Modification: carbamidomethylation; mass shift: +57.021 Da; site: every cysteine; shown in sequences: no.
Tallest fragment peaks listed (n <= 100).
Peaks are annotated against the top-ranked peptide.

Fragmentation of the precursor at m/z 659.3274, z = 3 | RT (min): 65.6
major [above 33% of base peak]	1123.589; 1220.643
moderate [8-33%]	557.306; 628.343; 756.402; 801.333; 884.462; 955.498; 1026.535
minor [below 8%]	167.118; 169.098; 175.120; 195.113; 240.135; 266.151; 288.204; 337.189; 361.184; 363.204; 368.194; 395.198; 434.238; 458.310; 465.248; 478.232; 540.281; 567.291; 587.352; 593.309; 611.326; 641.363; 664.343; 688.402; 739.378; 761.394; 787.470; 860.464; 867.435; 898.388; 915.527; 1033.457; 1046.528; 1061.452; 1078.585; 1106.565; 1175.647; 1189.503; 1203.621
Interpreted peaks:
801.333 b7
688.402 y6
787.470 y7
915.527 y8
175.120 y1
898.388 b8
1061.452 b9
458.310 y4
1033.457 a9
1189.503 b10
1078.585 y9
587.352 y5
1175.647 y10
Peptide matches: {"RPASNCDPYQVTEAIVR": "probable, 90%"}
Modified residues: only the fixed ones
Elemental formula: C83H134N26O28S
Precursor error: +1.1 ppm
Backbone bonds with an ion: 8 of 16
Precursor neutral mass: 1974.960 Da
Order not shown by the fragments: R1-D7, A14-V16

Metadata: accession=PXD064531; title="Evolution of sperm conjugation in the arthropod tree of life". Spermatostyles microdissected from seminal vesicles, sperm removed, solubilised in Laemmli buffer, separated by SDS-PAGE into 4 slices, in-gel trypsin digestion; nanoLC C18 90 min gradient on Orbitrap Fusion Lumos, data-dependent top-20 CID MS/MS. Conditions of this sample: organism: Cuerna striata; material: spermatostyles (pooled from several males); extract: SDS-PAGE gel slice, in-gel tryptic digest; fraction: gel slice 2. Protein cleavage by trypsin. Instrument: Orbitrap Fusion Lumos.